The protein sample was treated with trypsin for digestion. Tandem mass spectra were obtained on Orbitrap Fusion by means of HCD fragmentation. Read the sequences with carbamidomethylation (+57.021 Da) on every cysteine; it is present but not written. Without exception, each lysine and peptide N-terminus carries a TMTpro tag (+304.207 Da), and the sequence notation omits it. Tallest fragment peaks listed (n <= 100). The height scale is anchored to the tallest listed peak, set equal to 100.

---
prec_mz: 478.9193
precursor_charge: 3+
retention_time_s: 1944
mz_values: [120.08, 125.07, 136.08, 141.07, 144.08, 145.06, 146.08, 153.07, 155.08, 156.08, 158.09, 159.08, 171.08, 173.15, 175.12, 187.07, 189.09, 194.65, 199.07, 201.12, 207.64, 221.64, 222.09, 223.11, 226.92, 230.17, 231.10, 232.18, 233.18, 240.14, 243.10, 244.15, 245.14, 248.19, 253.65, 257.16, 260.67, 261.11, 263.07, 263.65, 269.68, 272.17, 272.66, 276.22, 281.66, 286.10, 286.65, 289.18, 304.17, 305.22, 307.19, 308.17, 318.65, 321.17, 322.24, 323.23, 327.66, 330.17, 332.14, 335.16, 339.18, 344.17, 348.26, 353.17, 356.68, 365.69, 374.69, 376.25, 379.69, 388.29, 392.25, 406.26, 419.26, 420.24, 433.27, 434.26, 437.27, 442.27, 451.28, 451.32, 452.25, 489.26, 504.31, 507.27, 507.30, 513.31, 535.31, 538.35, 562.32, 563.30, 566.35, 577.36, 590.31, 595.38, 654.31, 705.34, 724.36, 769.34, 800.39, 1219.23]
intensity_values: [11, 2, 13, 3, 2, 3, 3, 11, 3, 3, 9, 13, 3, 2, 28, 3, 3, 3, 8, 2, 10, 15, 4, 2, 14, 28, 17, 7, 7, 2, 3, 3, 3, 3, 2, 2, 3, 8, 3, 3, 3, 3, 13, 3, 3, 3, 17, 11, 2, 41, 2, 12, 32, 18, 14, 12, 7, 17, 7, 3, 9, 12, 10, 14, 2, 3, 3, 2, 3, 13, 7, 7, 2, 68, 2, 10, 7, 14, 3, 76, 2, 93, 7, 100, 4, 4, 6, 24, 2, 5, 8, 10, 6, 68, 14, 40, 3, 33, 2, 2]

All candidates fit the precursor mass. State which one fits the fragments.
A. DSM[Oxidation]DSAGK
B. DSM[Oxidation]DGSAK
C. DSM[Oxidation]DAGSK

C, i.e. DSM[Oxidation]DAGSK. A count of matched b and y ions gives 5 for A, 5 for B and 8 for C.

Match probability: 0.99
Peaks accounted for: b2 507.27, b2-H2O 489.26, y1 451.32, b1 420.24, y3 595.38, tag ion 305.22, b4-CH4SO 705.34, b4 769.34, y2 538.35, b3 654.31, int. DA-CO 159.08, y3-H2O++ 289.18, y3-H2O 577.36, y7+++ 339.18, a1 392.25, b3-CH4SO 590.31, int. DA 187.07, y2-H2O++ 260.67, int. GS 145.06, int. M[Oxidation]D 263.07, y2++ 269.68